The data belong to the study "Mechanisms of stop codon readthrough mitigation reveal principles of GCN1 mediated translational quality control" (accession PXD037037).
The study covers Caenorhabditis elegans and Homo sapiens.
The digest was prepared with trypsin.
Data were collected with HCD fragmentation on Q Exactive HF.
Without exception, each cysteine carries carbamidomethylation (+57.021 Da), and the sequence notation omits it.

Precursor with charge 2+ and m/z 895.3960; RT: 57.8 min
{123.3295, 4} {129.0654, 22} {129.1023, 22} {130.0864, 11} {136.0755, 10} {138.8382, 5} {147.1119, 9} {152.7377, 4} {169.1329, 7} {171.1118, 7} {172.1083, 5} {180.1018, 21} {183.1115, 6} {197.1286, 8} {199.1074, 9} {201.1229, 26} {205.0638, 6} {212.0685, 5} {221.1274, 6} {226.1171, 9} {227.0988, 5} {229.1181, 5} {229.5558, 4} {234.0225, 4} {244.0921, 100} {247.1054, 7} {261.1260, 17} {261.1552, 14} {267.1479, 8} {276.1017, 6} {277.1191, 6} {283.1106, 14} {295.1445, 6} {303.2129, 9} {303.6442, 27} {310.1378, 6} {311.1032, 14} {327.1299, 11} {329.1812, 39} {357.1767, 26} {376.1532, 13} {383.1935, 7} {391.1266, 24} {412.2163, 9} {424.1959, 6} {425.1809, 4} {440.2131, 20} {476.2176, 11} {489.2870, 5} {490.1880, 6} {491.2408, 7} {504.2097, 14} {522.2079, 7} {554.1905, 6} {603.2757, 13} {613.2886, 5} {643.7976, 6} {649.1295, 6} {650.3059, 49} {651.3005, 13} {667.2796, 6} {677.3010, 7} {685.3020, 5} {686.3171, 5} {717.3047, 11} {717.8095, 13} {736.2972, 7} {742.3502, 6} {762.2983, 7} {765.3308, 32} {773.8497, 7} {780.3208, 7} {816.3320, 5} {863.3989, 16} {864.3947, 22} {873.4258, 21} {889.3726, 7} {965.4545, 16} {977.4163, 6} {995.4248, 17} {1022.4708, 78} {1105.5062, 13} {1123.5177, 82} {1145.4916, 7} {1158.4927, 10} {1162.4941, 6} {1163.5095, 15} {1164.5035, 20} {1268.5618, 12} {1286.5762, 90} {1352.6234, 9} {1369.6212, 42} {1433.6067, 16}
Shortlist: no reliable match